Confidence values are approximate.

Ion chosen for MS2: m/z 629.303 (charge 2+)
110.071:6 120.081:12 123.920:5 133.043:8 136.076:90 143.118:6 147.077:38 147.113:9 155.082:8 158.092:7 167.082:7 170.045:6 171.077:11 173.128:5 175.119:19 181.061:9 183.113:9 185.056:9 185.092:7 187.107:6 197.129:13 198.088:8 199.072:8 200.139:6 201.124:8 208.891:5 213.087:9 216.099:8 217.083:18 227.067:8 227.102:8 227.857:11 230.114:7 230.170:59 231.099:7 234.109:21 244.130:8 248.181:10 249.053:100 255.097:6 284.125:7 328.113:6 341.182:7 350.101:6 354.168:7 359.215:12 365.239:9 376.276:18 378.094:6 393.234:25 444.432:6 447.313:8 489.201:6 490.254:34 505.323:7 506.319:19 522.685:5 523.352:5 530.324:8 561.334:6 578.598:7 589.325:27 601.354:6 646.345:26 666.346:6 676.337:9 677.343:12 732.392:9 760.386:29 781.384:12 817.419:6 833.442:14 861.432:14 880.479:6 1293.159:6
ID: (tmt)-EMVGNTYSQ
Certainty: 0.99
Lower-ranked matches: none found
Matched intensity: 40%; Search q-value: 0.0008; Protein's organism: Drosophila melanogaster
Identified fragments:
147.077 y_1
234.109 y_2
359.215 b_1
490.254 b_2
589.325 b_3
646.345 b_4
760.386 b_5
861.432 b_6
216.099 y_2-H2O
217.083 y_2-NH3
732.392 a_5
833.442 a_6
136.076 immonium Y
230.170 whole tag

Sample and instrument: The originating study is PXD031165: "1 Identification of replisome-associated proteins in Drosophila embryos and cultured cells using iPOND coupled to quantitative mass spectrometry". organism=Drosophila melanogaster. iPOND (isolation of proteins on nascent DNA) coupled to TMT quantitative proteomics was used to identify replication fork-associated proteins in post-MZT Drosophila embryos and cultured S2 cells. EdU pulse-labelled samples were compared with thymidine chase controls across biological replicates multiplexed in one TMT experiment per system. Recorded for this sample: extract: iPOND streptavidin pull-down of EdU-labelled nascent chromatin; multiplexed conditions: EdU pulse and thymidine chase replicates. The protease here was trypsin. Precursor fragmentation: HCD.